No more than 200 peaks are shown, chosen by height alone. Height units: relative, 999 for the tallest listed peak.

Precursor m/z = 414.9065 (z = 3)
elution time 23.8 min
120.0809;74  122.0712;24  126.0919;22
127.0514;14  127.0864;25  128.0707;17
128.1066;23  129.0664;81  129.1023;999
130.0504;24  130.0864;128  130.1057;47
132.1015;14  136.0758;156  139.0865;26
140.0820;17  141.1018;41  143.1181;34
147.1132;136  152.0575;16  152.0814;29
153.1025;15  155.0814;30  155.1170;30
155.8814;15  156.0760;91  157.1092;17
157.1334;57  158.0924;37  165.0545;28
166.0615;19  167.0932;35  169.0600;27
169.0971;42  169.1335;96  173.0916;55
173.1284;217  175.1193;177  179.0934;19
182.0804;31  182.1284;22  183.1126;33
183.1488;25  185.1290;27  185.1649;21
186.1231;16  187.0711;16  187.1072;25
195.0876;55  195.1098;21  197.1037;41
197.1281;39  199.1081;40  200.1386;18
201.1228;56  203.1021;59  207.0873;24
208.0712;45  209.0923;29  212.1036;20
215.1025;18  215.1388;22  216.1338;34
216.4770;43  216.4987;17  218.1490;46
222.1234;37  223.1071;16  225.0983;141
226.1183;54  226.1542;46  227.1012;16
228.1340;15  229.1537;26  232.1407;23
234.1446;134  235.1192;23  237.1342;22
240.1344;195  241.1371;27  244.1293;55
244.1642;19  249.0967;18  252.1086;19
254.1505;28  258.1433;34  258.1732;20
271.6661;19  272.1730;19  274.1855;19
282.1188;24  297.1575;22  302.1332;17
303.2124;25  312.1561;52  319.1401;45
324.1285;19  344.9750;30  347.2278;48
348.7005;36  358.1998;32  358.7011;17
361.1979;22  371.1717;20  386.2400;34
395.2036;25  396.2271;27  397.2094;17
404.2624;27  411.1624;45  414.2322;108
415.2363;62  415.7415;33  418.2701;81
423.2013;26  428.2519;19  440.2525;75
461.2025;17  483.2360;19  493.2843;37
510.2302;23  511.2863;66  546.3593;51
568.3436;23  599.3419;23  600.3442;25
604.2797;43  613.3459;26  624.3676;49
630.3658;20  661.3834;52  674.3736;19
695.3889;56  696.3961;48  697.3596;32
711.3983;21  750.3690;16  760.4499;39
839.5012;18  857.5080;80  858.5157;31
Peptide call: GAEKPVDKALSK
Est. probability: 0.99
Alternative assignments: none
Modified residues: none
Molecular formula: C54H95N15O18
Calculated mass: 1241.6980 Da
Share of listed intensity explained: 31%
Bonds covered: 9 of 11
Measured neutral mass: 1241.698 Da
Order not fixed by the main ion series: G1-A2, E3-K4
Ions assigned: 147.1132 (y1); 234.1446 (y2); 347.2278 (y3); 418.2701 (y4); 546.3593 (y5); 661.3834 (y6); 760.4499 (y7); 857.5080 (y8); 129.0664 (b2); 697.3596 (b7); 129.1023 (y1-H2O); 130.0864 (y1-NH3); 216.1338 (y2-H2O); 201.1228 (y4-NH3++); 839.5012 (y8-H2O); 130.1057 (y1-H2O isotope); 858.5157 (y8 isotope)

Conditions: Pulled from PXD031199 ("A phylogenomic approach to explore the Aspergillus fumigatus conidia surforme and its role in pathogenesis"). Conditions of this sample: material: conidial surface peptides (trypsin shaving); medium: potato dextrose agar. Protease for the digest: trypsin. MS/MS acquired on Q Exactive HF.